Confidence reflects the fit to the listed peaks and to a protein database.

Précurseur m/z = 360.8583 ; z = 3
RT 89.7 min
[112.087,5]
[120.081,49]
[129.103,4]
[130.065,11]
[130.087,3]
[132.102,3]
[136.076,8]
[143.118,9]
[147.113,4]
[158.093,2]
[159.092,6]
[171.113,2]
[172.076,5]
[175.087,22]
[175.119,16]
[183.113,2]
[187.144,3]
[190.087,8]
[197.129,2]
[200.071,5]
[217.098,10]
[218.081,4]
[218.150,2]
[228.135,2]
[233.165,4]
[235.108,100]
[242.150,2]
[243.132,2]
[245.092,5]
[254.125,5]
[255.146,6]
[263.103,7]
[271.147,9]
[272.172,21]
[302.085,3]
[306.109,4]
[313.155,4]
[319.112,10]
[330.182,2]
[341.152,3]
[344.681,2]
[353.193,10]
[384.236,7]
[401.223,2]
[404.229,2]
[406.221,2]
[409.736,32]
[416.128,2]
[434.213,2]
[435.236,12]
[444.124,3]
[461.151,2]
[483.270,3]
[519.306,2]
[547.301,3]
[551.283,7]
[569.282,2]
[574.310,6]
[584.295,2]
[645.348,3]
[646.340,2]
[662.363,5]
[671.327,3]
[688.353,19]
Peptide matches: {"DFLNRYPR": "99%"}
Mods: none; Chemical formula: C49H73N15O13; Theoretical neutral mass: 1079.5512 Da; Precursor error: +1.7 ppm; Source protein: Tripartite motif-containing protein 26 (TRIM26, Q12899); Stretches of unproven order: N4-R5
Ions assigned:
ion	m/z
a2	235.108
F immonium	120.081
y6²⁺	409.736
y2	272.172
y5-NH3	688.353
y1	175.119
y3	435.236
y5²⁺	353.193
Y immonium	136.076
b2	263.103
internal LNR	384.236
y4-NH3	574.310
y2-NH3	255.146
R-NH3 immonium	112.087
b2-H2O	245.092
internal LNRY	547.301
y7²⁺	483.270
y1-NH3	158.093
internal NRY	434.213
y5-NH3²⁺	344.681
internal LN	228.135
y6-NH3²⁺	401.223

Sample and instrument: Species: Homo sapiens. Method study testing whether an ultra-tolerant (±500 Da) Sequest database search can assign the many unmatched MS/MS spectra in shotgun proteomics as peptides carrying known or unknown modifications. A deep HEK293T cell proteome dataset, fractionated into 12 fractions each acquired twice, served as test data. Sample conditions: strain: HEK293T; material: cells; method: Q Exactive, data-dependent MS/MS. Peptides were produced with trypsin as the protease. Fragmented using HCD.